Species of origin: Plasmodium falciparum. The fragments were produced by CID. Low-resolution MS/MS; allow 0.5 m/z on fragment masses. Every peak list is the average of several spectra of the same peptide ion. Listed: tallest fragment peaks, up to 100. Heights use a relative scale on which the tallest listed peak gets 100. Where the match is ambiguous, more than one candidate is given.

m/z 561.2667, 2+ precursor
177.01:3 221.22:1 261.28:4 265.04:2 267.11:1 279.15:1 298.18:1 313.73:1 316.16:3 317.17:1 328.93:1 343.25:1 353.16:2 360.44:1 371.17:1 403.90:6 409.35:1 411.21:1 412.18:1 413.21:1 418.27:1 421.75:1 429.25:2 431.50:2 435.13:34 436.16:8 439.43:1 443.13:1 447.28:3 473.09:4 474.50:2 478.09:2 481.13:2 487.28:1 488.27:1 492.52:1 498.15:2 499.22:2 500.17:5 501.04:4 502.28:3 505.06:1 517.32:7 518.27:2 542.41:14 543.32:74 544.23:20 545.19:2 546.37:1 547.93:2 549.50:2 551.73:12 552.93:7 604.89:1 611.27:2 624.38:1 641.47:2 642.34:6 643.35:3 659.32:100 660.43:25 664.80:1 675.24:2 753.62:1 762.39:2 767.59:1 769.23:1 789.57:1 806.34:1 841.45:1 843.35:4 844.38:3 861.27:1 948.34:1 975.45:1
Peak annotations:
261.28 y2
447.28 y4
659.32 y6
403.90 y7²⁺
316.16 b3
762.39 b7
641.47 y6-H2O
642.34 y6-NH3
542.41 b5-H2O
543.32 b5-NH3
843.35 b8-H2O
435.13 a4
544.23 b5-NH3+i
660.43 y6+i
Interpretation: Q[-17.0265]GFFPDSVNK
How sure: 0.99
Modified residues: cyclisation to pyroglutamate on Q1; Elemental formula: C52H72N12O16; Theoretical neutral mass: 1120.5189 Da; Matched intensity: 70%; Residues whose order the peaks leave open: Q1-F3, P5-D6, N9-K10